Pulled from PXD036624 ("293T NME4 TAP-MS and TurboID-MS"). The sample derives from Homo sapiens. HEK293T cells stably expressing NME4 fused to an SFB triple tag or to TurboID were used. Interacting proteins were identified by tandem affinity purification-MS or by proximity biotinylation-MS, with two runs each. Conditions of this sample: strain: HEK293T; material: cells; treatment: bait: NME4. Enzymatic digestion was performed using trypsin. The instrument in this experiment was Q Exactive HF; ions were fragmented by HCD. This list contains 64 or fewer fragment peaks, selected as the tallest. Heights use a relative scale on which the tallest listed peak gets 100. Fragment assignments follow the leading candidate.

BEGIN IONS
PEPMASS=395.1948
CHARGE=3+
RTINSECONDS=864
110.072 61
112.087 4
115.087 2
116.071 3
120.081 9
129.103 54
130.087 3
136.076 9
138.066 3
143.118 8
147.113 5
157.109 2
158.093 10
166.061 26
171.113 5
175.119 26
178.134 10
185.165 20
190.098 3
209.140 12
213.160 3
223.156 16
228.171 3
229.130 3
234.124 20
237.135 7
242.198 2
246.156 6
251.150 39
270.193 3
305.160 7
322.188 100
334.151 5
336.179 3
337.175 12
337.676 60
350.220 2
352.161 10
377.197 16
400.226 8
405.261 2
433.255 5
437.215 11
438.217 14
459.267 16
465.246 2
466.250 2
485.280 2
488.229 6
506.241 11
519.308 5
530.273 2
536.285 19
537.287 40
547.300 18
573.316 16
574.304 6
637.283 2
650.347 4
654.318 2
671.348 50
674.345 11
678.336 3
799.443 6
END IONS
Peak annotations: 112.087 is imm. R-NH3, 136.076 is imm. Y, 157.109 is y1-H2O, 158.093 is y1-NH3, 175.119 is y1, 229.130 is y2-NH3, 242.198 is a2, 246.156 is y2, 270.193 is b2, 377.197 is y3, 405.261 is a3, 433.255 is b3, 488.229 is y4-H2O, 506.241 is y4, 519.308 is a4, 530.273 is b4-NH3, 547.300 is b4, 637.283 is y5, 650.347 is a5, 678.336 is b5
Putative peptide: RIYNMEMAR
Match confidence: 90%
Modified residues: none | Monoisotopic mass: 1182.5638 Da | Precursor error: -1.0 ppm | Explained intensity: 16% | Precursor neutral mass: 1182.563 Da | Order not fixed by the main ion series: R1-I2